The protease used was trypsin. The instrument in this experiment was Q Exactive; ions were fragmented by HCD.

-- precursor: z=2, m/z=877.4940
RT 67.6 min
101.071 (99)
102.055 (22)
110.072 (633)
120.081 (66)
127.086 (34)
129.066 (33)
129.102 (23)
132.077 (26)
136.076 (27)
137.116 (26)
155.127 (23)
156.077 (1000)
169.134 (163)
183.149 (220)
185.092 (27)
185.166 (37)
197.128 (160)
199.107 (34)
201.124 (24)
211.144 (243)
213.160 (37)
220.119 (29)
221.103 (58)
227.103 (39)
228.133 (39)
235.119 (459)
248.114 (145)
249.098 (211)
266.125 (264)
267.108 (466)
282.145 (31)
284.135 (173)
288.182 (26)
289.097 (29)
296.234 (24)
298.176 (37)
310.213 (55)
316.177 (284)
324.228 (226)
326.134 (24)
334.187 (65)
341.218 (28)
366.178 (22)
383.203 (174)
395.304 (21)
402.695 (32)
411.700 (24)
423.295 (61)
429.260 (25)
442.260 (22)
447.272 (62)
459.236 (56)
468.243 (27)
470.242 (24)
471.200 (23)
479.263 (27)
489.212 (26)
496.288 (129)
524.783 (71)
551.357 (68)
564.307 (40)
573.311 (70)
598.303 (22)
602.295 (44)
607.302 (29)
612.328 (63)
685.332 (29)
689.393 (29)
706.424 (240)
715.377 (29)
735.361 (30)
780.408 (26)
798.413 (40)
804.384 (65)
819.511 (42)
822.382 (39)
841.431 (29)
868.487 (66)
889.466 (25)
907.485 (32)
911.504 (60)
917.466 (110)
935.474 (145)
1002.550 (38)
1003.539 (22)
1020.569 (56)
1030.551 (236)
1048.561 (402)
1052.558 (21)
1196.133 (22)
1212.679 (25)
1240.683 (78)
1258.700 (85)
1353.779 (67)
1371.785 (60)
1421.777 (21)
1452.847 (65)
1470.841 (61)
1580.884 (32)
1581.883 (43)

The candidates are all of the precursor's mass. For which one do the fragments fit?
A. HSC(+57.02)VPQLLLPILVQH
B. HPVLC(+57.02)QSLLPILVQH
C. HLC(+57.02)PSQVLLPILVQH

HPVLC(+57.02)QSLLPILVQH, option B. Matched b and y ions stand at 16 for A, 20 for B and 16 for C.

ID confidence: near certain
Ions assigned: y1 at 156.077, imm. H at 110.072, y2-NH3 at 267.108, b2 at 235.119, b9 at 1048.561, b3-H2O at 316.177, y2-H2O at 266.125, int LP at 211.144, y6 at 706.424, b9-H2O at 1030.551, int LLP at 324.228, int LP-CO at 183.149, y3 at 383.203, y2 at 284.135, int PV-CO at 169.134, int PV at 197.128, b8 at 935.474, y4 at 496.288, b8-H2O at 917.466, imm. Q at 101.071, b11 at 1258.700, b11-H2O at 1240.683, b9 2+ at 524.783, b10 2+ at 573.311, int PILVQ at 551.357, b12-H2O at 1353.779, parent-H2O 2+ at 868.487, b3 at 334.187, b7-H2O at 804.384, b13-H2O at 1452.847, b4 at 447.272, b13 at 1470.841, int PILV at 423.295, b12 at 1371.785, a9 at 1020.569, b8-H2O 2+ at 459.236, int PVL at 310.213, b14-NH3 at 1581.883, y7 at 819.511, b10-H2O 2+ at 564.307, int VQ at 228.133, int VL-CO at 185.166, int VL at 213.160, b14-H2O at 1580.884, b7-H2O 2+ at 402.695, a8 at 907.485, b6 at 735.361, int PVLC(+57.02)QS at 685.332, b5 at 607.302, y6-NH3 at 689.393, int C(+57.02)Q at 289.097, int LVQ at 341.218, b8 2+ at 468.243, y4-NH3 at 479.263, int LC(+57.02)QS at 489.212, b4-H2O at 429.260, int PVLC(+57.02) at 470.242, b7 2+ at 411.700, int SL at 201.124, y3-NH3 at 366.178, int PVLC(+57.02)Q at 598.303